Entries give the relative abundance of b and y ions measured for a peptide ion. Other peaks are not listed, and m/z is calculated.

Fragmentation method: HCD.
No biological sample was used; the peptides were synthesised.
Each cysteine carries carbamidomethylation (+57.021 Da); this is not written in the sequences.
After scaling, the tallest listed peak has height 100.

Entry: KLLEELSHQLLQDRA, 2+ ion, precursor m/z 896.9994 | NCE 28
242.186	8	b2+
246.156	42	y2+
355.270	18	b3+
361.183	16	y3+
484.313	15	b4+
489.242	28	y4+
490.767	4	y8++
534.283	3	y9++
590.825	3	y10++
596.340	3	b10++
602.326	31	y5+
613.356	21	b5+
655.347	9	y11++
715.410	33	y6+
719.868	14	y12++
726.440	30	b6+
776.410	100	y13++
813.472	22	b7+
832.952	56	y14++
843.468	53	y7+
852.476	23	b14++
950.531	24	b8+
980.527	61	y8+
1067.559	81	y9+
1078.589	17	b9+
1180.643	40	y10+
1191.673	13	b10+
1304.757	9	b11+
1309.686	26	y11+
1432.816	3	b12+
1438.729	13	y12+
1547.843	3	b13+
1551.812	3	y13+

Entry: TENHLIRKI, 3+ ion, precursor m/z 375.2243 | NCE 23
231.098	12	b2+
321.737	7	y5++
390.266	18	y6++
416.298	7	y3+
447.288	100	y7++
482.199	5	b4+
496.785	18	b8++
511.809	91	y8++
529.382	20	y4+
642.466	14	y5+

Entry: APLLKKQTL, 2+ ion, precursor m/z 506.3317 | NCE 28
132.102	2	y1+
169.097	21	b2+
233.150	12	y2+
282.181	14	b3+
361.208	2	y3+
365.745	2	y6++
390.261	3	b7++
395.265	7	b4+
422.287	12	y7++
440.784	12	b8++
470.813	100	y8++
489.303	12	y4+
523.360	2	b5+
617.398	22	y5+
651.455	4	b6+
730.482	31	y6+
779.514	9	b7+
843.566	30	y7+
940.619	4	y8+

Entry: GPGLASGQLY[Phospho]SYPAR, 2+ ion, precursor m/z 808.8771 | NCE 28
155.081	7	b2+
175.119	10	y1+
212.103	25	b3+
325.187	19	b4+
343.209	29	y3+
396.224	24	b5+
483.256	7	b6+
506.272	9	y4+
540.278	3	b7+
593.304	16	y5+
646.787	3	y11++
668.336	2	b8+
703.329	2	y12++
780.366	15	y14++
836.334	25	y6+
949.418	26	y7+
1134.498	55	y9+
1221.530	100	y10+
1274.545	9	b12+
1292.567	81	y11+
1462.673	10	y13+

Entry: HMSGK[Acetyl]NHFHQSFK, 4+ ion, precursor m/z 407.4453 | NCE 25
147.113	59	y1+
255.140	14	y4++
269.107	56	b2+
294.181	16	y2+
310.824	11	y7+++
373.503	48	b9+++
381.213	64	y3+
397.203	52	y6++
416.189	42	b10+++
417.687	29	b7++
445.200	64	b11+++
453.558	45	y11+++
465.733	49	y7++
494.223	13	b12+++
497.238	12	y12+++
509.272	55	y4+
522.754	34	y8++
559.751	67	b9++
636.318	25	y10++
667.296	9	b11++
679.834	100	y11++
793.399	9	y6+

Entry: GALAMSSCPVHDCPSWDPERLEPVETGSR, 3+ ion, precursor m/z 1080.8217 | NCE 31
129.066	1	b2+
175.119	5	y1+
242.150	27	b3+
313.187	20	b4+
420.220	12	y4+
444.228	4	b5+
531.260	2	b6+
549.263	2	y5+
572.309	4	y10++
685.357	100	y12++
742.871	3	y13++
745.384	15	y7+
835.910	1	y14++
874.427	2	y8+
927.953	9	y16++
987.511	4	y9+
1007.968	33	y17++
1065.481	12	y18++
1111.502	3	b11+
1134.011	16	y19++
1143.612	2	y10+
1183.545	2	y20++
1226.529	4	b12+
1232.072	28	y21++
1312.087	6	y22++
1355.603	10	y23++
1369.707	18	y12+
1386.560	2	b13+
1399.119	12	y24++
1411.123	1	b25++
1464.639	7	y25++
1500.158	5	y26++
1871.751	5	b17+

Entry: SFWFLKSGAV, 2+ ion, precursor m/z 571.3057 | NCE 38
118.086	25	y1+
189.123	11	y2+
235.108	32	b2+
333.177	7	y4+
421.187	25	b3+
461.272	100	y5+
568.255	6	b4+
574.356	72	y6+
721.424	61	y7+
907.504	13	y8+

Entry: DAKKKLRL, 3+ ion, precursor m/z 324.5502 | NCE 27
187.071	9	b2+
265.195	9	y4++
288.203	26	y2+
329.242	24	y5++
393.290	96	y6++
401.287	83	y3+
428.808	100	y7++
443.261	4	b4+
529.382	54	y4+
657.477	41	y5+

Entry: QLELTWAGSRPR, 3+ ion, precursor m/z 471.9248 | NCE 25
242.150	4	b2+
286.667	4	y5++
322.185	13	y6++
415.225	39	y7++
465.749	100	y8++
522.291	63	y9++
586.812	85	y10++
643.363	15	y6+